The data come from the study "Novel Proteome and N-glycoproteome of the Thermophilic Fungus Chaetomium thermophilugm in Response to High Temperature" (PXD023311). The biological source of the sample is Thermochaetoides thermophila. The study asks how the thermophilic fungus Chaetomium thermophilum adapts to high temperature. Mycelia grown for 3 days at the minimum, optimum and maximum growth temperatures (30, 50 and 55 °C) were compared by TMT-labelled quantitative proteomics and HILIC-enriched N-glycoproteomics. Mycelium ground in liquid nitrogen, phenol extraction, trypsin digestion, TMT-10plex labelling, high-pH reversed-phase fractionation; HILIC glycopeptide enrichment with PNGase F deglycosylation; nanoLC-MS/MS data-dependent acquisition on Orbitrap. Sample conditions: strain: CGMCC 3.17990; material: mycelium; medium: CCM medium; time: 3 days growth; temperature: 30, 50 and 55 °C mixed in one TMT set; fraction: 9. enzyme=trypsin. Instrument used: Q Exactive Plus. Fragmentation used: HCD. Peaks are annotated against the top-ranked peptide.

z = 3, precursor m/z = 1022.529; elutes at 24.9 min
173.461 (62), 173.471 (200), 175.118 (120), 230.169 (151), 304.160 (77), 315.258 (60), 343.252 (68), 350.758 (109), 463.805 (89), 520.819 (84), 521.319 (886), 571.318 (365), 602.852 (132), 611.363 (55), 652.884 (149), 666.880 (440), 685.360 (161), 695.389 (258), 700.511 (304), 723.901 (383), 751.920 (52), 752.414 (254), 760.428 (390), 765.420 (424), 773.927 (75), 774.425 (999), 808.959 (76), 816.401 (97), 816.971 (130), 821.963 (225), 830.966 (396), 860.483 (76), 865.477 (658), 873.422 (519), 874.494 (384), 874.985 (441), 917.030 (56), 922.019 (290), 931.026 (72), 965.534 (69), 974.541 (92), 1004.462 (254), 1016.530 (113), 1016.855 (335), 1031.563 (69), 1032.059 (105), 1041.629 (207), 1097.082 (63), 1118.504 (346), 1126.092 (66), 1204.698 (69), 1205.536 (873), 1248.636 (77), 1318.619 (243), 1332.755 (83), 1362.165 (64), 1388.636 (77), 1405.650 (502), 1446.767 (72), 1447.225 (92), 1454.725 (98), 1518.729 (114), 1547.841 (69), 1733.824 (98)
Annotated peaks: 175.118: y1 +R | 304.160: y2 +E | 571.318: y5 +PAV | 685.360: y6 +N | 816.401: y7 +M | 873.422: y8 +G | 1004.462: y9 +M | 1118.504: y10 +N | 1205.536: y11 +S | 1318.619: y12 +I | 1405.650: y13 +S | 1518.729: y14 +I | 1733.824: y17 +GGT | 1362.165: y23^2 | 343.252: b1 +(tmt)-L | 700.511: b2 +K(tmt) | 350.758: b2^2 | 463.805: b4^2 +PE | 1041.629: b5 +D | 521.319: b5^2 | 1204.698: b6 +Y | 602.852: b6^2 | 1332.755: b7 +Q | 666.880: b7^2 | 695.389: b8^2 +G | 723.901: b9^2 +G | 1547.841: b10 +T | 774.425: b10^2 | 830.966: b11^2 +I | 931.026: b13^2 +SI | 974.541: b14^2 +S | 1031.563: b15^2 +N | 1097.082: b16^2 +M | 1388.636: y13-17 | 765.420: b10-18^2 | 821.963: b11-18^2 | 865.477: b12-18^2 | 922.019: b13-18^2 | 965.534: b14-18^2 | 315.258: a1 | 1016.530: precursor-18^3 | 1016.855: precursor-17^3 | 230.169: whole tag | 1032.059: b15^2+i
Candidates, best first:
#1 (tmt)-LK(tmt)PEDYQGGTISISNMGMNPAVER | 99%
Calculated mass: 3064.5727 Da
Share of listed intensity explained: 79%
Bond coverage: 20 of 23
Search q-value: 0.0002
Protein's organism: Chaetomium thermophilum
Residues the ladder does not order: P3-E4, P20-V22